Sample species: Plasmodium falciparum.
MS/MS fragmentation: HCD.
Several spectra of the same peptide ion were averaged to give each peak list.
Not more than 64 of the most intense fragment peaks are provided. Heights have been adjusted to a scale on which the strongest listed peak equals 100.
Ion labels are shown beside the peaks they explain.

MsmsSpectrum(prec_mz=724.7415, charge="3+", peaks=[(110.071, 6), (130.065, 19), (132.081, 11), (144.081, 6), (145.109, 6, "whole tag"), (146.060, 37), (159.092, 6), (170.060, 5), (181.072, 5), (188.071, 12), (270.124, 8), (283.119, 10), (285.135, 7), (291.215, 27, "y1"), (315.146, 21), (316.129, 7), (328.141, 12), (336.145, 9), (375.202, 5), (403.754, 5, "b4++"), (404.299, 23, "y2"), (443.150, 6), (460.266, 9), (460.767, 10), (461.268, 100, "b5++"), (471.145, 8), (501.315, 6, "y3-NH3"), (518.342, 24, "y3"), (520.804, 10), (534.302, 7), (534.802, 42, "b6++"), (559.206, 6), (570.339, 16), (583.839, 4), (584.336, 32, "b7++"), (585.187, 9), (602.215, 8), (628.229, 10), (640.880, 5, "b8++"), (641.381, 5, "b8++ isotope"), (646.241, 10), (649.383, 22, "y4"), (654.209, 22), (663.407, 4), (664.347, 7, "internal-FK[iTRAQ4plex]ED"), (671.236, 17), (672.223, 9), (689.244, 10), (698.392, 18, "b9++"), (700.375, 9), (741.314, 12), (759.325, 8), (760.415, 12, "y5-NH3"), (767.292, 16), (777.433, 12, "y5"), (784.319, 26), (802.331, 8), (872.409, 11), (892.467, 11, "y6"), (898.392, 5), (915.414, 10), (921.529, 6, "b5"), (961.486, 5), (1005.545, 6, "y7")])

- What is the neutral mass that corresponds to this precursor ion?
  2171.203 Da; that is (m/z − 1.00728) times 3.

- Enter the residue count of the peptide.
  Number of residues: 14.

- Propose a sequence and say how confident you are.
  1. [iTRAQ4plex]-IFK[iTRAQ4plex]EDFVLDQMNLK[iTRAQ4plex] [0.99]

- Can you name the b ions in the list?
  b4, b5, b6, b7, b8 and b9.

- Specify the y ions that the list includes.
  y1, y2, y3, y4, y5, y6 and y7.

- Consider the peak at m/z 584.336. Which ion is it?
  The ion observed at m/z 584.336 is b7++. It represents the first 7 residues (IFKEDFV), charge 2+.